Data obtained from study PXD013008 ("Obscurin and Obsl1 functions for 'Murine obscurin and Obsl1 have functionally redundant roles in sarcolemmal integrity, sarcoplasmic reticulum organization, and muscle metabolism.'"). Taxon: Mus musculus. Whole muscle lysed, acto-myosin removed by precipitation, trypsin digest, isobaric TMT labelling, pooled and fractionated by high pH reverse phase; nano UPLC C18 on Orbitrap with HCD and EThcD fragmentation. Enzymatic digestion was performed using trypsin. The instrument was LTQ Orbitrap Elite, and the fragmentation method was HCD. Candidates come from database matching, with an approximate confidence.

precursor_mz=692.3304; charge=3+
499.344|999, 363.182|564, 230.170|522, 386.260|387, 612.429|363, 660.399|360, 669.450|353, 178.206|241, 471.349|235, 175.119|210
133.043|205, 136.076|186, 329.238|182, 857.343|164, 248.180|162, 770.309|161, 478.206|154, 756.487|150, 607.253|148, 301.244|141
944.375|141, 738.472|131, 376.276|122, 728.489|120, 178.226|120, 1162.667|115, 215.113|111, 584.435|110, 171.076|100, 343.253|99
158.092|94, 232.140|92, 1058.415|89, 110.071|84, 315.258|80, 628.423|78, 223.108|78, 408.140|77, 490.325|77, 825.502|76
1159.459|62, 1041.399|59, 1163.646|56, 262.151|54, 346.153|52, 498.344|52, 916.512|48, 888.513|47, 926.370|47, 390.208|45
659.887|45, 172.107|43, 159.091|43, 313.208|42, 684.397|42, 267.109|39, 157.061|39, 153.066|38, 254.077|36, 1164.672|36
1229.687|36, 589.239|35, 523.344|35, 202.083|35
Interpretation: (+229.16)-VGLIGSC(+57.02)TNSSYEDMGR
Chance of being right: 99%
Precursor error: +1.5 ppm
Explained intensity: 72%
Cleavages seen: 16 of 16
Protein match: Aconitate hydratase, mitochondrial (Aco2, Q99KI0)
Location: 379-395
Order not shown by the fragments: none
Identified fragments:
133.043 → C(cam) immonium
136.076 → Y immonium
158.092 → y1-NH3
175.119 → y1
202.083 → int(NS)
215.113 → y2-NH3
230.170 → cleaved tag
232.140 → y2
301.244 → a1
329.238 → b1
346.153 → y3-NH3
363.182 → y3
386.260 → b2
408.140 → int(YED)
471.349 → a3
478.206 → y4
499.344 → b3
584.435 → a4
589.239 → y5-H2O
607.253 → y5
612.429 → b4
669.450 → b5
728.489 → a6
738.472 → b6-H2O
756.487 → b6
770.309 → y6
857.343 → y7
888.513 → a7
916.512 → b7
926.370 → y8-H2O
944.375 → y8
1041.399 → y9-NH3
1058.415 → y9
1159.459 → y10